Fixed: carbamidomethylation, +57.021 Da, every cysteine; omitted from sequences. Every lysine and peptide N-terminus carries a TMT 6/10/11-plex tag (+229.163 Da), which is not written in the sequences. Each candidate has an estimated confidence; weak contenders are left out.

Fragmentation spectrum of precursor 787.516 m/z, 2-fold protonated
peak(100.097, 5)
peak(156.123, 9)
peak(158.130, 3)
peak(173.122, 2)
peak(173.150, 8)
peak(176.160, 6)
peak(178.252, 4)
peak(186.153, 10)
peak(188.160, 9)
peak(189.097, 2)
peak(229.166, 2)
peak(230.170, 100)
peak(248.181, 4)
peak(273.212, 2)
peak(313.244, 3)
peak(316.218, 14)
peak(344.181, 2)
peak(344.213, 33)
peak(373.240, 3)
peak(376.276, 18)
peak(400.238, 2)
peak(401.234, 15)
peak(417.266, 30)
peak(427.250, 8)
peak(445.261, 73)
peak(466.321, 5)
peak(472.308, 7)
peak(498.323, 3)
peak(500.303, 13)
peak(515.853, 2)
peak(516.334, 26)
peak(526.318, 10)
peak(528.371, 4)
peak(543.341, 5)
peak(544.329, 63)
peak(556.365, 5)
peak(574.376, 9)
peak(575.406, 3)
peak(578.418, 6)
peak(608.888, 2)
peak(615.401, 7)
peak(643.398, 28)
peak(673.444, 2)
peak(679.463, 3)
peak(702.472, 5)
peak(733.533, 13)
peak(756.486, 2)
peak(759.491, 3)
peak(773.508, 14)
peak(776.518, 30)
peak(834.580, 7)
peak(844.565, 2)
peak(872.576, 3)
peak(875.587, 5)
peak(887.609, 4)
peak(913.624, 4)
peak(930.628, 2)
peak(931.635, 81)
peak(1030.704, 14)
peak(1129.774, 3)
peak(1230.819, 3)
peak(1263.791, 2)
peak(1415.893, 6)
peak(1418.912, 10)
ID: NTVVPTKK
Probability correct: 0.99
Calculated monoisotopic mass: 1573.0172 Da
Backbone bonds with an ion: 7 of 7
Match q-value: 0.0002
Taxon: Homo sapiens
Assigned peaks: {"tag ion": 230.170, "a1+": 316.218, "b1+": 344.213, "y1+": 376.276, "a2+": 417.266, "b2-H2O+": 427.250, "b2+": 445.261, "y4++": 466.321, "y5++": 515.853, "a3+": 516.334, "b3-H2O+": 526.318, "b3+": 544.329, "internal-PTK": 556.365, "a4+": 615.401, "b4+": 643.398, "y2+": 733.533, "y3+": 834.580, "y4-H2O+": 913.624, "y4+": 931.635, "y5+": 1030.704, "y6+": 1129.774, "y7+": 1230.819}

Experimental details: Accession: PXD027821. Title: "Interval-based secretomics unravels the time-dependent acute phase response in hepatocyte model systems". organism=Homo sapiens. Secretomes dried, processed by SP3, digested with trypsin/LysC, TMT-labelled, pooled, high-pH reversed-phase fractionated into 8 fractions; nanoLC C18 50 cm, DDA on Q Exactive Plus or Orbitrap Fusion Lumos. Conditions of this sample: material: secretome (cell culture supernatant). The digestion used trypsin.